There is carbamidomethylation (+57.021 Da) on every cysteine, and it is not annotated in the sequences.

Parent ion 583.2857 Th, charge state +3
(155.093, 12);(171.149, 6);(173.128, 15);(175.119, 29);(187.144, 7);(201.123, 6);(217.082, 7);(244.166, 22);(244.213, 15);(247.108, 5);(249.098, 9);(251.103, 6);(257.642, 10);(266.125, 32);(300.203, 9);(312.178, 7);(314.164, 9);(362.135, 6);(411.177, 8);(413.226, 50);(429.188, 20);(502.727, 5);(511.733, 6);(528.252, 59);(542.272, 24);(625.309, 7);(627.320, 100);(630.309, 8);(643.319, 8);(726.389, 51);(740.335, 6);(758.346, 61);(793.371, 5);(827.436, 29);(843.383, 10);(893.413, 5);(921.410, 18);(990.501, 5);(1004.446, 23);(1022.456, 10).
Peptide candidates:
* HQYITDYTVVDTHR - very high
PTMs: none; Elemental formula: C77H114N22O25; Calculated monoisotopic mass: 1746.8325 Da; Precursor mass error: +1.6 ppm; Explained intensity: 84%; Bond coverage: 12 of 13; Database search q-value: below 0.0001; Protein: 40S ribosomal protein S15a, putative (EHI_073600, C4LXM0); Position in protein: 44-57; Precursor neutral mass: 1746.835 Da; Residues whose order the peaks leave open: H1-Q2
Marked peaks: 627.320 y5 | 758.346 b6 | 528.252 y4 | 726.389 y6 | 413.226 y3 | 266.125 b2 | 175.119 y1 | 827.436 y7 | 542.272 b4 | 1004.446 b8-H2O | 429.188 b3 | 921.410 b7 | 173.128 TV-CO internal | 1022.456 b8 | 314.164 y5^2 | 249.098 b2-NH3 | 643.319 b5 | 411.177 b3-H2O | 625.309 b5-H2O | 312.178 y2 | 217.082 TD internal | 740.335 b6-H2O | 201.123 TV internal | 511.733 b8^2 | 990.501 y8 | 893.413 a7 | 502.727 b8-H2O^2

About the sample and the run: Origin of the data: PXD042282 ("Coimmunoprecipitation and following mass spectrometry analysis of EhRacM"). The sample was prepared from Entamoeba histolytica HM-1:IMSS. The sample: strain: HM-1:IMSS; material: trophozoites; genotype: empty vector (pEhEx-HA mock); treatment: DSP crosslinking; medium: BIS medium; extract: anti-HA co-immunoprecipitation eluate. Protease used: trypsin. The instrument used was Orbitrap Fusion Lumos.